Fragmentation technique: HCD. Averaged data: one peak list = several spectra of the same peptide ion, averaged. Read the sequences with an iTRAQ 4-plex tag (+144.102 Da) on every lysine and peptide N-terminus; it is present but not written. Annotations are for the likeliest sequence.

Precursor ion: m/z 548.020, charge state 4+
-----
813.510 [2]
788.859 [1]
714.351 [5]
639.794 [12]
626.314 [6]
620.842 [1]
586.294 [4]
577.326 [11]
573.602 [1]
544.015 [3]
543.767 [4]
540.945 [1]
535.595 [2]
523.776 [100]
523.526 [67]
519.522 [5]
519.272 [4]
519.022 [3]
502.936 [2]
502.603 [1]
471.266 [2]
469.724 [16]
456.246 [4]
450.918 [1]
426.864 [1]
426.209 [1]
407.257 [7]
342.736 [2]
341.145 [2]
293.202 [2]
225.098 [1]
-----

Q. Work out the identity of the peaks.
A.
523.776 p-H3PO4⁴⁺ M+1
523.526 p-H3PO4⁴⁺
469.724 y8²⁺
639.794 y11²⁺
577.326 b8-H3PO4²⁺
407.257 b5-H3PO4²⁺
626.314 b8²⁺
714.351 y6
456.246 b5²⁺
543.767 p-NH3⁴⁺
586.294 y5
544.015 p-NH3⁴⁺ M+1
293.202 b3-H3PO4²⁺
341.145 int(PQD)
471.266 y4
813.510 b5-H3PO4
342.736 b4-H3PO4²⁺
426.864 y11³⁺
573.602 b12³⁺
426.209 y7²⁺
620.842 b9-H3PO4²⁺
225.098 int(SH)

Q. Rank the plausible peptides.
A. KVS[+79.9663]VEPQDSHQDAQPR (confidence 0.99)